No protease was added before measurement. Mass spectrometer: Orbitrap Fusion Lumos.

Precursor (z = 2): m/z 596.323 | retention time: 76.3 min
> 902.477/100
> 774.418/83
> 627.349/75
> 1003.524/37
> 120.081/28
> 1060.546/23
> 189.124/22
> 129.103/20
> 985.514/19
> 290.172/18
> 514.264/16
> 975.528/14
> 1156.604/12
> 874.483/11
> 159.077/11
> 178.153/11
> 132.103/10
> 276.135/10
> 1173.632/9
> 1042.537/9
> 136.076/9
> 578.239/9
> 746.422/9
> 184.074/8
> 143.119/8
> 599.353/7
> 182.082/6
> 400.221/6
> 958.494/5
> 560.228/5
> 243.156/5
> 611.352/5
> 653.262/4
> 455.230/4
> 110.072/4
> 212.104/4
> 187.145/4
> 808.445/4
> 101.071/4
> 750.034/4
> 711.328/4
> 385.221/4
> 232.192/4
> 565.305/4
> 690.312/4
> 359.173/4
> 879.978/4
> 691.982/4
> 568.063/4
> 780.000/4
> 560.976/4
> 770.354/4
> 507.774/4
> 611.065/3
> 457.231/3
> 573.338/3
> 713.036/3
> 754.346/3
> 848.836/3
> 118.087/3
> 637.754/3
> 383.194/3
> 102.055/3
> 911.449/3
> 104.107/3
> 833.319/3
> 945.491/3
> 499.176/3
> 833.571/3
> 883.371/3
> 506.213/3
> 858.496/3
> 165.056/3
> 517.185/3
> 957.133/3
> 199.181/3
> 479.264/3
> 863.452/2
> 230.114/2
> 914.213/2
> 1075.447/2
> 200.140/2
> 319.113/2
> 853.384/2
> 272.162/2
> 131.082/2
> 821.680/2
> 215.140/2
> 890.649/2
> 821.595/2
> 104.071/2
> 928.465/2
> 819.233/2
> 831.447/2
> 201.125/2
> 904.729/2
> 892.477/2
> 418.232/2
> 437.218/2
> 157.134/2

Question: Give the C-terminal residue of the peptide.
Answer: Leucine or isoleucine, symbol L/I.

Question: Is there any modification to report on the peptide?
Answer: No modifications to list.

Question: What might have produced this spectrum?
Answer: RLDEIFQTGL, probability 99%

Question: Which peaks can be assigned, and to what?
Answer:
immonium Q	101.071
immonium E	102.055
immonium F	120.081
internal TG-CO	131.082
y1	132.103
internal TG	159.077
y2	189.124
internal QT-H2O	212.104
internal QT	230.114
y3-H2O	272.162
internal FQ	276.135
y3	290.172
b3	385.221
y4-H2O	400.221
y4	418.232
b4	514.264
y5	565.305
a5	599.353
b5	627.349
a6	746.422
b6	774.418
a7	874.483
b7	902.477
a8	975.528
b8-H2O	985.514
b8	1003.524
b9-H2O	1042.537
b9	1060.546